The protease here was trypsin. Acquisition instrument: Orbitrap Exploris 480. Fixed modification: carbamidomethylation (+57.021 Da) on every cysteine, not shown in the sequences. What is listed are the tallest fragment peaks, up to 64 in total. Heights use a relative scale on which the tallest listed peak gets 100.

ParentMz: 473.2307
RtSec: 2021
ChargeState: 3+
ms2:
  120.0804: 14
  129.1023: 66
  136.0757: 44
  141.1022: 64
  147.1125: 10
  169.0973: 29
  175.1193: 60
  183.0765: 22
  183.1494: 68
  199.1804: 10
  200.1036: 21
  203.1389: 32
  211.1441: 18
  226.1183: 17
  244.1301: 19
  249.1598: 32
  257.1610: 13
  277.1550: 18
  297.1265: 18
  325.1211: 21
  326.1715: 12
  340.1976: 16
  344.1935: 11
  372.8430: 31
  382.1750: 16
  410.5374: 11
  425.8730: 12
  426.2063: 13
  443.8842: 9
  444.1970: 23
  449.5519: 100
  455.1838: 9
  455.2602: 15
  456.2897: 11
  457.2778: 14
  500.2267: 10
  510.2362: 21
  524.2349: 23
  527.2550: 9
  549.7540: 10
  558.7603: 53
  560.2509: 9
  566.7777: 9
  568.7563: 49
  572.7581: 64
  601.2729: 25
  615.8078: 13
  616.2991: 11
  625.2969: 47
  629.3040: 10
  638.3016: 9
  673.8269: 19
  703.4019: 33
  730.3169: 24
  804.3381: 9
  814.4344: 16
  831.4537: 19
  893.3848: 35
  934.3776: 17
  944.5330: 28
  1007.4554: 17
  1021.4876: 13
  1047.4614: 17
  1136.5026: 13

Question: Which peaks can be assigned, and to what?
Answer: y2 203.1389; y3 340.1976; y4 500.2267; y5 601.2729; y6 730.3169; y7 893.3848; y8 1021.4876; y9 1136.5026; y9^2+ 568.7563; y10^2+ 625.2969; y11^2+ 673.8269; y11^3+ 449.5519; b2 169.0973; y10-H2O^2+ 616.2991; a2 141.1022; int. PID 326.1715; immonium Y 136.0757

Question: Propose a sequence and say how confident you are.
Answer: APIDKYETCHLA
Reliability: 0.99